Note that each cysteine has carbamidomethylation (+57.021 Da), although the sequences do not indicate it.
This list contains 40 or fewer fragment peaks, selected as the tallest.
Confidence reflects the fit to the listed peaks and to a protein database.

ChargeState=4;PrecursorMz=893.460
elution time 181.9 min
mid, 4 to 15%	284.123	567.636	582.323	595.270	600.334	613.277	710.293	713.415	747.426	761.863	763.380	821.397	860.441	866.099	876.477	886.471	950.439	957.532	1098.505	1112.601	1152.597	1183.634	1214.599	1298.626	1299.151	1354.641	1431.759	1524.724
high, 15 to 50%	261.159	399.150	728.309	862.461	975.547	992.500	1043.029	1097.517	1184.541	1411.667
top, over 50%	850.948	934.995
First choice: ITSVQAIYVPADDLTDPAPATTFAHLDATTVLSR
How sure: 0.90
Next best: n/a
Mods: none
Share of listed intensity explained: 64%
Bonds covered: 16 of 33
Taxon: Homo sapiens
Order not shown by the fragments: I1-A6, P10-A11, D12-L14, P19-T21, T22-F23, A28-R34
Explained peaks: y7 (747.426); y8 (862.461); y10 (1112.601); y11 (1183.634); y13 (1431.759); y16^2 (850.948); y16^3 (567.636); y17^2 (886.471); y18^2 (934.995); y19^2 (992.500); y20^2 (1043.029); y23^2 (1214.599); y25^3 (866.099); b6 (600.334); b7 (713.415); b8 (876.477); b9 (975.547); b25^2 (1298.626); b6-H2O (582.323); b9-H2O (957.532); int(PAD) (284.123); int(PADD) (399.150); int(PADDLT) (613.277)

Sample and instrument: The biological material was derived from Homo sapiens. Experimental condition: material: cultured cells; medium: RPMI 1640 with 10% fetal calf serum. Fragmented using HCD.